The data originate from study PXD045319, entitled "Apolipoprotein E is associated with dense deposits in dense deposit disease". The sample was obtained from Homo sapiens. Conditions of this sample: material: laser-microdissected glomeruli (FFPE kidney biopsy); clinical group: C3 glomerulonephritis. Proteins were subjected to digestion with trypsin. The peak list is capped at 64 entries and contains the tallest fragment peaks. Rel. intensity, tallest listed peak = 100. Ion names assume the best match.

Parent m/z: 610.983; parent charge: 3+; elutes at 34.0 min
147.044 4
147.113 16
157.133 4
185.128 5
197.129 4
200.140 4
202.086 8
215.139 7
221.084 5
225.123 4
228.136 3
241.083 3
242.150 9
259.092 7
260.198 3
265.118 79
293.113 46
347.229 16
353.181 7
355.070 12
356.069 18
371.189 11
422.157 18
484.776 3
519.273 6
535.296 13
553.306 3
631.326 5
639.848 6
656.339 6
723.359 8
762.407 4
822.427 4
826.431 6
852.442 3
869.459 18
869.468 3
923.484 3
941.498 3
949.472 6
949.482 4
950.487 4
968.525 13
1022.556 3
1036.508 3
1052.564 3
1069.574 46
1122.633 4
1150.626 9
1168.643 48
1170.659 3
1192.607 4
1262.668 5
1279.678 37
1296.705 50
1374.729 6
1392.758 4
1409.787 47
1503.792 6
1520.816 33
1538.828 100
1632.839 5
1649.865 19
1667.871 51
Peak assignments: 147.11 y1 +K, 260.20 y2 +L, 347.23 y3 +S, 519.27 y5 +GD, 656.34 y6 +H, 869.46 y8 +GR, 968.53 y9 +V, 1069.57 y10 +T, 535.30 y10²⁺, 1168.64 y11 +V, 1296.71 y12 +Q, 1409.79 y13 +L, 1538.83 y14 +E, 1667.87 y15 +E, 293.11 b2 +YE, 422.16 b3 +E, 852.44 y8-NH3, 1150.63 y11-H2O, 1279.68 y12-NH3, 639.85 y12-H2O²⁺, 1392.76 y13-NH3, 1520.82 y14-H2O, 1649.87 y15-H2O, 265.12 a2, 200.14 internal-QV-CO, 228.14 internal-QV, 241.08 internal-EE-H2O, 242.15 internal-LQ, 259.09 internal-EE
Shortlist:
  YEELQVTVGRHGDSLK	99%
Monoisotopic mass: 1829.9272 Da | Intensity explained: 79% | Bonds covered: 13 of 15 | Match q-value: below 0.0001 | Protein match: Keratin, type II cytoskeletal 2 epidermal (KRT2, P35908) | Protein positions: 375-390 | Order not shown by the fragments: G9-R10, G12-D13